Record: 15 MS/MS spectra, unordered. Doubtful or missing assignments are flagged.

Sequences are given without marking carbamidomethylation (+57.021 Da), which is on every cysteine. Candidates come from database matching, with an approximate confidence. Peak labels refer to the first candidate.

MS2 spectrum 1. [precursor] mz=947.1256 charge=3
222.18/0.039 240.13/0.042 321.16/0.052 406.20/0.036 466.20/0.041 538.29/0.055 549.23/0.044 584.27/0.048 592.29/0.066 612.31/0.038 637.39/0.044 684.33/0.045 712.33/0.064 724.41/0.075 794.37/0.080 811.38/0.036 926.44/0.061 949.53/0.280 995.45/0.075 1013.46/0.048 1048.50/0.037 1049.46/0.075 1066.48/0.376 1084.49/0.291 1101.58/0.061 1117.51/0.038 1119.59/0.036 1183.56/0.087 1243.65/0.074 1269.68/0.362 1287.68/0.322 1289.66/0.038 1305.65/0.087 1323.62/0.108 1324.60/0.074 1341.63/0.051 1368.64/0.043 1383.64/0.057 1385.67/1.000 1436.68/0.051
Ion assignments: 1013.46: y9 | 1084.49: y10 +A | 1183.56: y11 +V | 592.29: y11²⁺ | 1341.63: b11 | 995.45: y9-H2O | 1066.48: y10-H2O | 1243.65: b11-H3PO4 | 1323.62: b11-H2O | 1324.60: b11-NH3
Peptide matches:
  T(ph)ALPLHLMQQQIMAVAGLDSS(ph)KAQK (toss-up, 45%)
  T(ph)ALPLHLMQQQIMAVAGLDS(ph)SKAQK (toss-up, 40%)
The doubt is over which residue is modified.
Protein match: Voltage-dependent L-type calcium channel subunit alpha-1D (CACNA1D, Q01668); Location: 1947-1971

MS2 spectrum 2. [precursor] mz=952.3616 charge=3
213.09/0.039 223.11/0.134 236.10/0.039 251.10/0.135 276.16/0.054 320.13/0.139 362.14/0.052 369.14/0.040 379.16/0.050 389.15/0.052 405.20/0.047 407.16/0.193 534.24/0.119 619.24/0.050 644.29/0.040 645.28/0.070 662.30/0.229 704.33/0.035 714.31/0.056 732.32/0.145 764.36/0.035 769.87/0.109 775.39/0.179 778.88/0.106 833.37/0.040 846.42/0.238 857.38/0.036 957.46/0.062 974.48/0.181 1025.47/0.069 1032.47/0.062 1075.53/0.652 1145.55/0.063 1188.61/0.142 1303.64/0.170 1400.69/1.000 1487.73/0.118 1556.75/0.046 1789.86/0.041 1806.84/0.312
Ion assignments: 857.38: y7 | 1025.47: y9 +PA | 644.29: y11²⁺ +DF | 251.10: b2 +SY | 320.13: b3-H3PO4 | 223.11: a2
Peptide matches:
  SYS(ph)RFEEEDDDDDFPAPSDGYYR (toss-up, 50%)
  S(ph)YSRFEEEDDDDDFPAPSDGYYR (long shot, 10%)
  something else (toss-up, 40%)
The doubt is over which residue is modified.

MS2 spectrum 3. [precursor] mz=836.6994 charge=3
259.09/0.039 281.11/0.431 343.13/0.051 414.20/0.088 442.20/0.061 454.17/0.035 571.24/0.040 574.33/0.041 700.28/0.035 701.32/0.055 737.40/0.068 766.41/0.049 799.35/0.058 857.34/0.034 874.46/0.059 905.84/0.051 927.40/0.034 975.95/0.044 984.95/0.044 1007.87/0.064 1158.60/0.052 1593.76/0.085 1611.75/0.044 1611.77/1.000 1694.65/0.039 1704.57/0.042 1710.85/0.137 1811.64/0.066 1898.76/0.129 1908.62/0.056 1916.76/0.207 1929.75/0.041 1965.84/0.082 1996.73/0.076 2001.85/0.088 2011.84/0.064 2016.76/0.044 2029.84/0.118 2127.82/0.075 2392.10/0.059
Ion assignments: 574.33: y5 | 737.40: y6 +Y | 874.46: y7 +H | 1158.60: y10 +GNL | 701.32: y11²⁺ +Y(ph) | 1611.77: y13 +PL | 1710.85: y14 +V | 984.95: y16²⁺ +EE | 1593.76: y13-H2O | 975.95: y16-H2O²⁺ | 343.13: b4-H3PO4 | 442.20: b5-H3PO4 | 571.24: b6-H3PO4 | 700.28: b7-H3PO4 | 799.35: b8-H3PO4 | 1916.76: b16-H2O | 2029.84: b17-H2O | 259.09: int(EE) | 454.17: int(PLY(ph))
Peptide matches:
  SGES(ph)VEEVPLY(ph)GNLHYLQTGR (toss-up, 55%)
  S(ph)GESVEEVPLY(ph)GNLHYLQTGR (toss-up, 45%)
The doubt is over which residue is modified.
Protein match: Signaling threshold-regulating transmembrane adapter 1 (SIT1, Q9Y3P8); Location: 80-100

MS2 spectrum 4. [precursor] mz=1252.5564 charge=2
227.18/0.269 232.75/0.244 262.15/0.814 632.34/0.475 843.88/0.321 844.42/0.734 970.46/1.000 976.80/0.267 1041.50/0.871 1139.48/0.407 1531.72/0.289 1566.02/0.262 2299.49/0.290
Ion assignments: 262.15: y2 +SR | 632.34: y6 | 844.42: y8 +PD | 1139.48: y11 +AGS(ph) | 227.18: b2 +IL | 970.46: y10-H3PO4 | 1041.50: y11-H3PO4
Peptide matches:
  ILEYNNENDFLAGS(ph)PDAAIDSR (very likely, 90%)
Mass error: +3.1 ppm; Bonds covered: 5 of 21; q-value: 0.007; Protein match: RNA-binding protein MEX3A (MEX3A, A1L020); Location: 295-316

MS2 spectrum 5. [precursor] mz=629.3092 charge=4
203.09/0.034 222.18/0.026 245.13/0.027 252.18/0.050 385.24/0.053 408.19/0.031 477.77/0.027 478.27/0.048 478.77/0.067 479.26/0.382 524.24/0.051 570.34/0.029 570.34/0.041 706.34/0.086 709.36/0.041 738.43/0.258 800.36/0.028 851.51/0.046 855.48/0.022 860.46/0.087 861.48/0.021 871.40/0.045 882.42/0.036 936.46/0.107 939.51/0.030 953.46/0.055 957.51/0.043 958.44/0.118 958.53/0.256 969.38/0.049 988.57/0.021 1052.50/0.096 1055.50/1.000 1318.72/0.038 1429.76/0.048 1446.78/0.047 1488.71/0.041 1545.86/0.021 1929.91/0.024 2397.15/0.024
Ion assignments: 570.34: y6 | 738.43: y8 +PA | 851.51: y9 +L | 988.57: y10 +H | 1318.72: y14 | 1446.78: y15 +Q | 1545.86: y16 +V | 969.38: b8 | 1429.76: y15-NH3 | 800.36: b7-H3PO4 | 871.40: b8-H3PO4
Peptide matches:
  KS(ph)PTM(ox)EQAVQTASAHLPAPAAVGR (likely, 75%)
  KSPT(ph)M(ox)EQAVQTASAHLPAPAAVGR (long shot, 15%)
The doubt is over which residue is modified.
Protein match: Protein LSM14 homolog A (LSM14A, Q8ND56); Location: 191-214

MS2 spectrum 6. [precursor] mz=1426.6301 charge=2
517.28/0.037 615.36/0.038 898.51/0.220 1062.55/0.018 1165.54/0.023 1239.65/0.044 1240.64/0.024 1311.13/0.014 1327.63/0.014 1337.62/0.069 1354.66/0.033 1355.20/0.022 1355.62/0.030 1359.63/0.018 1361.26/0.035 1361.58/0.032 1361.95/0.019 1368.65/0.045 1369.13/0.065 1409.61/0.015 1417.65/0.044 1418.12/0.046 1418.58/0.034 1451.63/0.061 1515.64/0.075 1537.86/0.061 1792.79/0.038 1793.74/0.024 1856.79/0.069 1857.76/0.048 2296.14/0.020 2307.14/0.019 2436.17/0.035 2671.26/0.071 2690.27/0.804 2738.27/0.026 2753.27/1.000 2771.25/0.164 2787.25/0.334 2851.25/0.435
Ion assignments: 615.36: y6 | 898.51: y9 +PSV | 1337.62: y13 | 1515.64: b13 | 1239.65: y13-H3PO4 | 1354.66: y14-H3PO4 | 2307.14: y23-H3PO4 | 2436.17: y24-H3PO4 | 1451.63: b13-CH4SO | 1856.79: b17-H3PO4 | 1417.65: parent-H2O²⁺ | 1418.12: parent-NH3²⁺
Peptide matches:
  (ac)-M(ox)EERPAETNANVDNSAS(ph)PSVAQLAGR (toss-up, 55%)
  something else (toss-up, 45%)

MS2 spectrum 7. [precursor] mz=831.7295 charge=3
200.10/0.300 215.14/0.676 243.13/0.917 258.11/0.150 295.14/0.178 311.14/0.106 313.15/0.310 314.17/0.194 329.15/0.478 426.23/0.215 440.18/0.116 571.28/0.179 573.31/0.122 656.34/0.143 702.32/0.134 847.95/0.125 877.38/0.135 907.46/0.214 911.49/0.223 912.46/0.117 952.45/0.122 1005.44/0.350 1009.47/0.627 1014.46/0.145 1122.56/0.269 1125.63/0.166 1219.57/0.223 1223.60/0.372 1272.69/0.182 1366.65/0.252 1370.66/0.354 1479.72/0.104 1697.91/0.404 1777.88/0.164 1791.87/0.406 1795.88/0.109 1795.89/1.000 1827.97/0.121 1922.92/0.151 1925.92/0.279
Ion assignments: 877.38: y7 | 1005.44: y9 +GA | 1219.57: y11 +TL | 1366.65: y12 +F | 1479.72: y13 +L | 1791.87: y16 +PSQ | 1922.92: y17 +M | 243.13: b2 +LE | 314.17: b3 +A | 571.28: b5 +QE | 702.32: b6 +M | 1014.46: b9 +PSQ | 907.46: y9-H3PO4 | 215.14: a2 | 295.14: int(PSQ-H2O) | 311.14: int(EAQ-H2O) | 313.15: int(PSQ) | 329.15: int(EAQ) | 573.31: int(PSQLF)
Peptide matches:
  LEAQEMPSQLFTLGASEHS(ph)PLK (likely, 80%)
  LEAQEMPSQLFTLGAS(ph)EHSPLK (long shot, 5%)
The doubt is over which residue is modified.
Protein match: Nectin-2 (NECTIN2, Q92692); Location: 415-436

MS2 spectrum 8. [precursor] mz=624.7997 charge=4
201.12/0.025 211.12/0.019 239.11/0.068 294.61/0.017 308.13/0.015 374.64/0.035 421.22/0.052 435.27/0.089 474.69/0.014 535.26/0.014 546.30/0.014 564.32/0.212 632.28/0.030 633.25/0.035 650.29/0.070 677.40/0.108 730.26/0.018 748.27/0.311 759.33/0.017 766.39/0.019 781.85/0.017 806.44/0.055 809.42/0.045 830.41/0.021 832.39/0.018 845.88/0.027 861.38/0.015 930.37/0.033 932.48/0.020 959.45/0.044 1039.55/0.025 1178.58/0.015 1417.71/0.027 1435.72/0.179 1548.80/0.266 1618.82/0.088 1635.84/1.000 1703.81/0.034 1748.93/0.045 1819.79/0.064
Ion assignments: 435.27: y3 +FLR | 564.32: y4 +E | 677.40: y5 +I | 806.44: y6 +E | 1178.58: y9 +DEQ | 1435.72: y11 +TR | 1548.80: y12 +L | 1635.84: y13 +S | 1748.93: y14 +L | 932.48: y15²⁺ +D | 239.11: b2 +HT | 633.25: b5 +S(ph)LN | 748.27: b6 +D | 374.64: b6²⁺ | 474.69: b8²⁺ +LS | 781.85: b13²⁺ | 845.88: b14²⁺ +Q | 1819.79: b15 +E | 546.30: y4-H2O | 1417.71: y11-H2O | 766.39: y12-NH3²⁺ | 1618.82: y13-NH3 | 809.42: y13-H2O²⁺ | 308.13: b3-H3PO4 | 421.22: b4-H3PO4 | 535.26: b5-H3PO4 | 650.29: b6-H3PO4 | 730.26: b6-H2O | 930.37: b8-H2O | 211.12: a2 | 201.12: int(LS)
Peptide matches:
  HTS(ph)LNDLSLTRDEQEIEFLR (very likely, 95%)
Mass error: +0.1 ppm; Bonds covered: 12 of 19; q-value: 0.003; Protein match: Janus kinase and microtubule-interacting protein 1 (JAKMIP1, Q96N16); Location: 380-399

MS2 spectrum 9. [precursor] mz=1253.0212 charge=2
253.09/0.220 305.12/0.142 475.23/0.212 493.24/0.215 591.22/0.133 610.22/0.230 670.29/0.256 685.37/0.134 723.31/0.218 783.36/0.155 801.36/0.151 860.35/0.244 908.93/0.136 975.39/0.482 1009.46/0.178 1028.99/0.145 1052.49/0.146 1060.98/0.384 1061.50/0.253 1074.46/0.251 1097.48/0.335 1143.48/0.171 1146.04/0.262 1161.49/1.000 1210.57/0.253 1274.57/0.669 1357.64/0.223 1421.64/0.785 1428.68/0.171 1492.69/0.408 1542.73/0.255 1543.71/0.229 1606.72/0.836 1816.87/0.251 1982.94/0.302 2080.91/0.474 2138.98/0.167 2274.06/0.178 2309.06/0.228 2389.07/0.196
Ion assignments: 253.09: y2 +SM(ox) | 610.22: y7 | 723.31: y8 +L | 860.35: y9 +H | 975.39: y10 +D | 1074.46: y11 +V | 1161.49: y12 +S | 1274.57: y13 +L | 1421.64: y14 +F | 1492.69: y15 +A | 1606.72: y16 +N | 1816.87: y18 +PI | 908.93: y18²⁺ | 2080.91: y20 +PS(ph) | 1097.48: y12-CH4SO | 1143.48: y12-H2O | 1210.57: y13-CH4SO | 1357.64: y14-CH4SO | 1428.68: y15-CH4SO | 1542.73: y16-CH4SO | 1982.94: y20-H3PO4 | 591.22: b6-H3PO4 | 801.36: b8-H3PO4
Peptide matches:
  GISS(ph)PS(ph)PINAFLSVDHLGGGGESM(ox) (likely, 65%)
  GIS(ph)SPS(ph)PINAFLSVDHLGGGGESM(ox) (long shot, 20%)
  GIS(ph)S(ph)PSPINAFLSVDHLGGGGESM(ox) (long shot, 15%)
The doubt is over which residue is modified.
Protein match: Trinucleotide repeat-containing gene 6A protein (TNRC6A, Q8NDV7); Location: 1939-1962

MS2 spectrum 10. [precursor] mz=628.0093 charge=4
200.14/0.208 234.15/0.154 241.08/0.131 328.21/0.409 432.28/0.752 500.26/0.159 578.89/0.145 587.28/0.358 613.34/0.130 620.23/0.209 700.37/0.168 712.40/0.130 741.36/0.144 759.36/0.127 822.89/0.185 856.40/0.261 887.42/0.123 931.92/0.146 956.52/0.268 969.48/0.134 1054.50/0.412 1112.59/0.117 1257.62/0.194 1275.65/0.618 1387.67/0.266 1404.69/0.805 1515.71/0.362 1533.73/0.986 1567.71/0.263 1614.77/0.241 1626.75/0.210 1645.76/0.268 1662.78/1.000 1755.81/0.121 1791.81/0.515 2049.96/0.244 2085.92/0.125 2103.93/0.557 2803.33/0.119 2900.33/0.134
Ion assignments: 234.15: y2 +SK | 500.26: y4 +EH | 587.28: y5 +S | 700.37: y6 +L | 1112.59: y9 +RQQ | 1275.65: y10 +Y | 1404.69: y11 +E | 1533.73: y12 +E | 1662.78: y13 +E | 1791.81: y14 +E | 931.92: y15²⁺ +A | 1257.62: y10-H2O | 1387.67: y11-NH3 | 1515.71: y12-H2O | 1645.76: y13-NH3 | 822.89: y13-H2O²⁺ | 887.42: y14-H2O²⁺ | 2103.93: y18-H3PO4 | 620.23: b7-H3PO4
Peptide matches:
  GSYGS(ph)DAEEEEYRQQLSEHSK (toss-up, 50%)
  GS(ph)YGSDAEEEEYRQQLSEHSK (toss-up, 50%)
The doubt is over which residue is modified.
Protein match: Tight junction protein 2 (TJP2, Q9UDY2); Location: 1155-1175

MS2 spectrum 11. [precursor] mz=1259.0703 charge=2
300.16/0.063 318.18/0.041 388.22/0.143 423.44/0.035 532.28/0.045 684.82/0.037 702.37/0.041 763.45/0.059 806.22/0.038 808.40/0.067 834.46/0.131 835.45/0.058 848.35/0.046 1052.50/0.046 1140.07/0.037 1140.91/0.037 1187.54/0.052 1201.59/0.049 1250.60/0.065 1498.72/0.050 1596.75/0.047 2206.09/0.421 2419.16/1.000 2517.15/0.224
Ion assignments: 388.22: y4 | 532.28: y6 +GS | 808.40: y8 +FE | 1052.50: y10 +ML | 2206.09: y20 | 1498.72: b14-H3PO4 | 2517.15: parent
Peptide matches:
  S(ph)GSPRPTEPTDFLMLFEGSPSGK (long shot, 35%)
  SGS(ph)PRPTEPTDFLMLFEGSPSGK (long shot, 25%)
  SGSPRPT(ph)EPTDFLMLFEGSPSGK (long shot, 15%)
  SGSPRPTEPT(ph)DFLMLFEGSPSGK (long shot, 10%)
The doubt is over which residue is modified.
Protein match: Centrosomal protein of 131 kDa (CEP131, Q9UPN4); Location: 87-109

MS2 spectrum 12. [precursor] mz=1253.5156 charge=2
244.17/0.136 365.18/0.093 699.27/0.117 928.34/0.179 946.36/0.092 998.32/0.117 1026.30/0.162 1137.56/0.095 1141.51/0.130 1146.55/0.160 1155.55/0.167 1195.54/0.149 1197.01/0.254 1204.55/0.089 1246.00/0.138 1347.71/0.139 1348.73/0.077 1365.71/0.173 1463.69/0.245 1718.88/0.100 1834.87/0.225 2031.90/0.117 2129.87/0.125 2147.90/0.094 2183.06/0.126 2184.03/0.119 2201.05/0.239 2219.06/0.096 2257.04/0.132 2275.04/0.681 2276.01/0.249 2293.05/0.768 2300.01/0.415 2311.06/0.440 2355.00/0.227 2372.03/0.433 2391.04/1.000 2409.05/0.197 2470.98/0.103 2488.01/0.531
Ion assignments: 244.17: y2 +PK | 699.27: y7 | 1463.69: y14 | 1834.87: y17 +PHH | 1365.71: y14-H3PO4 | 1026.30: b8-NH3
Peptide matches:
  QESCS(ph)PHHPQVLAQQGSGSS(ph)PK (long shot, 25%)
  QES(ph)CSPHHPQVLAQQGSGSS(ph)PK (long shot, 10%)
  QESCS(ph)PHHPQVLAQQGSGS(ph)SPK (long shot, 5%)
  QESCS(ph)PHHPQVLAQQGS(ph)GSSPK (long shot, 5%)
  something else (toss-up, 55%)
The doubt is over which residue is modified.

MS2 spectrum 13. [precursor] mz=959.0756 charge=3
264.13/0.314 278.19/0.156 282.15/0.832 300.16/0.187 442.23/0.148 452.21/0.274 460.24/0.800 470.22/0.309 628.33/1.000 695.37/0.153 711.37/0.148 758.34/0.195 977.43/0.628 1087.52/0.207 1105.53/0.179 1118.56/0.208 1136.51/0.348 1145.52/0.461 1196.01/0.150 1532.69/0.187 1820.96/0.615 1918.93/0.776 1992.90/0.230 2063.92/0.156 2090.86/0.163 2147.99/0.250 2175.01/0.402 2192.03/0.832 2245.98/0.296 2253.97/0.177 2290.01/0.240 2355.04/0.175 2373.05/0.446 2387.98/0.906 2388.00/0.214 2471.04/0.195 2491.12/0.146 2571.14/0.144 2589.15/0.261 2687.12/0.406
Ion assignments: 460.24: y4 | 628.33: y6 +PA | 977.43: y9 +PAT(ph) | 1105.53: y10 +K | 2090.86: y19 | 2387.98: y22 +PEA | 2687.12: y25 +PTT | 442.23: y4-H2O | 711.37: y7-H3PO4 | 1087.52: y10-H2O | 1532.69: y14-H2O | 1992.90: y19-H3PO4 | 2063.92: y20-H3PO4 | 2290.01: y22-H3PO4 | 1145.52: y22-H3PO4²⁺ | 2471.04: y23-H2O | 2589.15: y25-H3PO4 | 470.22: b5-H2O | 282.15: int(PTT-H2O) | 300.16: int(PTT)
Peptide matches:
  TSPTTPEASATNS(ph)PCTSKPAT(ph)PAPSEK (toss-up, 45%)
  TSPTTPEASATNSPCTS(ph)KPAT(ph)PAPSEK (long shot, 25%)
  TSPTTPEASATNSPCT(ph)SKPAT(ph)PAPSEK (long shot, 10%)
  something else (long shot, 20%)
The doubt is over which residue is modified.
Protein match: Chromodomain-helicase-DNA-binding protein 3 (CHD3, Q12873); Location: 1537-1563

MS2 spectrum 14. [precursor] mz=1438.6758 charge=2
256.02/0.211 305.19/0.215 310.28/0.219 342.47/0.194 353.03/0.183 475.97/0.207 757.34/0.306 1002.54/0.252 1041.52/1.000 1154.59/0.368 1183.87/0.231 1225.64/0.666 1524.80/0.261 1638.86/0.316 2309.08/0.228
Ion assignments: 305.19: y3 +TGK | 1041.52: y10 | 1154.59: y11 +I | 1225.64: y12 +A | 1524.80: y15 +EAV | 757.34: b7
Peptide matches:
  NADDLEVSS(ph)DIIEAVAISSNSFITTGK (long shot, 35%)
  NADDLEVS(ph)SDIIEAVAISSNSFITTGK (long shot, 25%)
  something else (toss-up, 40%)
The doubt is over which residue is modified.

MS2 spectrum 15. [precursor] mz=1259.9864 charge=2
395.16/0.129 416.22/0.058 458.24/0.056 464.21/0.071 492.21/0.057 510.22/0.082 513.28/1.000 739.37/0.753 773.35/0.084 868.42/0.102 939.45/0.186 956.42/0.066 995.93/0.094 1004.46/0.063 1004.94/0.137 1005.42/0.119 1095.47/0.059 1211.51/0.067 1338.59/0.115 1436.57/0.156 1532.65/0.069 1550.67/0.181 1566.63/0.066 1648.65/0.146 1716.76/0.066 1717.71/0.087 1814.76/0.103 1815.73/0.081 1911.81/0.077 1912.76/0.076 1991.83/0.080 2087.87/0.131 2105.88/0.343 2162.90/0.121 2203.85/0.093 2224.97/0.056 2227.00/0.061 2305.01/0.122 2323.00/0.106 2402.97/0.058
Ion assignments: 416.22: y4 | 513.28: y5 +P | 739.37: y7 +PE | 868.42: y8 +E | 939.45: y9 +A | 1436.57: y14 | 1648.65: y16 +PD | 2203.85: y21 | 510.22: b5 | 1338.59: y14-H3PO4 | 1550.67: y16-H3PO4 | 2105.88: y21-H3PO4 | 2162.90: y22-H3PO4 | 395.16: b4-H2O | 492.21: b5-H2O | 773.35: b8-H3PO4
Peptide matches:
  EEGPPPPS(ph)PDGASS(ph)DAEPEPPSGR (toss-up, 50%)
  EEGPPPPS(ph)PDGAS(ph)SDAEPEPPSGR (long shot, 35%)
The doubt is over which residue is modified.
Protein match: Structural maintenance of chromosomes protein 4 (SMC4, Q9NTJ3); Location: 15-38

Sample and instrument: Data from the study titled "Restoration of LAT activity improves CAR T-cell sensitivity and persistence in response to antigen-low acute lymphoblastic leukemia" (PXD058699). Sample origin: Homo sapiens. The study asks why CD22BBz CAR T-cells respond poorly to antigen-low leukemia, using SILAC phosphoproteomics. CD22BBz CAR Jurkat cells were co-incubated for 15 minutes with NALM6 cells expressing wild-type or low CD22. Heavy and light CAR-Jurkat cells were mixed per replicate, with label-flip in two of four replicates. The proteins had been digested by trypsin. The experiment used Q Exactive HF-X as its mass spectrometer. Where isotope peaks gave a fragment's charge, it was converted to its singly charged m/z.